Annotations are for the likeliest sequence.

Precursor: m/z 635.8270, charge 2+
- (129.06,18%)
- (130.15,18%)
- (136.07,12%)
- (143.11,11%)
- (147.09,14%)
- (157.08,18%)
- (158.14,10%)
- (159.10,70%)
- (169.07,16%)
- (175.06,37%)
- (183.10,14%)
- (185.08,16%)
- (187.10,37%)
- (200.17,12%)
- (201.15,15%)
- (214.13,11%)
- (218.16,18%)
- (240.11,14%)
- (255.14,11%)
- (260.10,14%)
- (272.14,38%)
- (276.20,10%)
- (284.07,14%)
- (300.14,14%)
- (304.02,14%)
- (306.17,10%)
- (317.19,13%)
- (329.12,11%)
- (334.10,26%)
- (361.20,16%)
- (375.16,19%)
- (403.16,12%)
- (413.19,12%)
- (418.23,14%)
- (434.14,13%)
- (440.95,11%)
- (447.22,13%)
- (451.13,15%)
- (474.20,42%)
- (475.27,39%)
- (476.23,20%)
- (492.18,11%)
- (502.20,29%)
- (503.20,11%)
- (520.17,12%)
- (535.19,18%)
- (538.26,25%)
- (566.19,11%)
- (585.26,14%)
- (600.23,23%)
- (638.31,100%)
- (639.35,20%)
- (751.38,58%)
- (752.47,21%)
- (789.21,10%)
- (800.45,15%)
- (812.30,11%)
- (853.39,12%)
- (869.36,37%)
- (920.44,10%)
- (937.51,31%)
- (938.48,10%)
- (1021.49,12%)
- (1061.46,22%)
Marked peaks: 129.06 -> y1-H2O, 136.07 -> imm(Y), 147.09 -> y1, 169.07 -> b2-H2O, 187.10 -> b2, 200.17 -> y2-H2O, 201.15 -> y2-NH3, 218.16 -> y2, 300.14 -> y3-NH3, 306.17 -> a3, 317.19 -> y3, 334.10 -> b3, 418.23 -> y4, 475.27 -> y5, 492.18 -> a4, 502.20 -> b4-H2O, 503.20 -> b4-H2O M+1, 520.17 -> b4, 638.31 -> y6, 639.35 -> y6 M+1, 751.38 -> y7, 752.47 -> y7 M+1, 853.39 -> b7, 920.44 -> y8-NH3, 937.51 -> y8, 938.48 -> y8 M+1
Sequence: EGFWIYGTVAK 99%
Chemical formula: C62H87N13O16
Mass error: +0.1 ppm
Share of listed intensity explained: 45%
Backbone bonds with an ion: 9 of 10
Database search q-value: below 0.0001
Protein match: RNA methyltransferase, TrmH family, group 3 (Tery_2313, Q112N7)
Organism: Trichodesmium erythraeum

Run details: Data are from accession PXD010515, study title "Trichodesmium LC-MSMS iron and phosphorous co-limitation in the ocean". The sample derives from Trichodesmium erythraeum IMS101. Experimental condition: strain: IMS101. Enzyme used for proteolysis: trypsin. Instrument = Orbitrap Fusion. Fragment m/z values are accurate only to about 0.5.